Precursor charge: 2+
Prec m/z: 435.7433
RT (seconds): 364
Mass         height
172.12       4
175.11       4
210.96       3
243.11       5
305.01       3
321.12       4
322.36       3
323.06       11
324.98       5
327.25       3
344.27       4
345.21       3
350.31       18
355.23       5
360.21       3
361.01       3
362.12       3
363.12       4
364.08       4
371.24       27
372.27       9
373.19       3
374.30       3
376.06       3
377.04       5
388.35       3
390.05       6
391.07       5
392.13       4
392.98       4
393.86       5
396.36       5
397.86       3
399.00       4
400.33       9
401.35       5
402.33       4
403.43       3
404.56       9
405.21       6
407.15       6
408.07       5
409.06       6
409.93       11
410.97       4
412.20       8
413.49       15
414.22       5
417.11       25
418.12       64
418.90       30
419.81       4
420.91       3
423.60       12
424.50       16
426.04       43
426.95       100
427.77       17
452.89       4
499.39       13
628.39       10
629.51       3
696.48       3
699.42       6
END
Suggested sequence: GNAEKPVR
Certainty: 99%
Mods: none
Elemental formula: C36H63N13O12
Calculated mass: 869.4719 Da
Intensity explained: 32%
Bonds covered: 5 of 7
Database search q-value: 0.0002
Organism: Haloferax volcanii
Assigned peaks:
* 172.12 = b2
* 175.11 = y1
* 243.11 = b3
* 350.31 = y6++
* 355.23 = b4-NH3
* 371.24 = y3
* 372.27 = y3 iso1
* 426.95 = precursor-H2O++
* 499.39 = y4
* 628.39 = y5
* 629.51 = y5 iso1
* 699.42 = y6

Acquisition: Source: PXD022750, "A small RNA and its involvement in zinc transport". Sample organism: Haloferax volcanii. The study characterises the small RNA s479 of the halophilic archaeon Haloferax volcanii by comparing a s479 deletion strain with the wild type. Triplicate cultures of each strain were split into cytosolic and membrane fractions, and each fraction was analysed by label-free GeLC-MS/MS to find proteins under s479 control. Sample details: strain: H66; genotype: wild type; material: cells; extract: cytosolic fraction; medium: Hv-Ca medium with uracil; time: exponential phase (OD650 0.6-0.74). The enzyme used for digestion was trypsin. Setup: LTQ Orbitrap Velos, CID. MS2 resolution: low (0.5 m/z tolerance).